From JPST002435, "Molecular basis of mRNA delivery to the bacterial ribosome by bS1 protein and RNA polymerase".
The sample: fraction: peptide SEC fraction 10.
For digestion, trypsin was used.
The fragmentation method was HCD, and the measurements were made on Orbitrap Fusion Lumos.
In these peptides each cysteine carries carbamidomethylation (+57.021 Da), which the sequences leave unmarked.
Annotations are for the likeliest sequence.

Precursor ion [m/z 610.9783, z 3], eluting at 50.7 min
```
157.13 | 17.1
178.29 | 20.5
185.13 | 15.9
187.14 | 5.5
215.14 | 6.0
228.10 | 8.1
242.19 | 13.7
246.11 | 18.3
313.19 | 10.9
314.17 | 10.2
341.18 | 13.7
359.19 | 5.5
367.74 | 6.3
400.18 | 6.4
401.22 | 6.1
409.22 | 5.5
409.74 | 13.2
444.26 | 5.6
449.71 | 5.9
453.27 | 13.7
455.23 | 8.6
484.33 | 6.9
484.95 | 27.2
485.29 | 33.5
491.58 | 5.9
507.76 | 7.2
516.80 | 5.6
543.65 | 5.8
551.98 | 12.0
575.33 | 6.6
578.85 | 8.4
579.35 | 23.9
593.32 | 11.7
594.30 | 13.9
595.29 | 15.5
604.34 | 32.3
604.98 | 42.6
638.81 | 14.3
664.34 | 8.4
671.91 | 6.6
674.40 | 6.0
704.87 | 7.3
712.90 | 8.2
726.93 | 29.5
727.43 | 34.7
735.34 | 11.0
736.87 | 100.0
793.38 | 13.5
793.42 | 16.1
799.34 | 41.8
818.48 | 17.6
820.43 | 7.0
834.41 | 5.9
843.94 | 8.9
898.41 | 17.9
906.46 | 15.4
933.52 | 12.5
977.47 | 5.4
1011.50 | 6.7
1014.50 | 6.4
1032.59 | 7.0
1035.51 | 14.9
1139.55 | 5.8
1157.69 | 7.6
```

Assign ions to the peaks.
y13^2 = 736.87; precursor-H2O^3 = 604.98; y7 = 799.34; b3 = 246.11; y8 = 898.41; y14^2 = 793.42; y5 = 595.29; y11^2 = 638.81; b4-H2O = 341.18; b9 = 933.52; y7-CH4SO = 735.34; y15^2 = 843.94; b3-H2O = 228.10; y13-CH4SO^2 = 704.87; b8 = 820.43; b10 = 1032.59; y9 = 1011.50; internal-PVHQI = 575.33; y7^2 = 400.18; internal-PVHQIV = 674.40; internal-TL = 215.14; y8^2 = 449.71; y8-CH4SO = 834.41; y10 = 1139.55; b10^2 = 516.80; internal-TL-CO = 187.14; y3 = 409.22; b4 = 359.19

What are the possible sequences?
SGTLPVHQIVGM(ox)GEAYR - 99%

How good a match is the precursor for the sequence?
Theoretical m/z = 610.9771, thus error = +2.0 ppm.

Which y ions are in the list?
y3, y5, y7, y8, y9, y10, y11, y13, y14 and y15.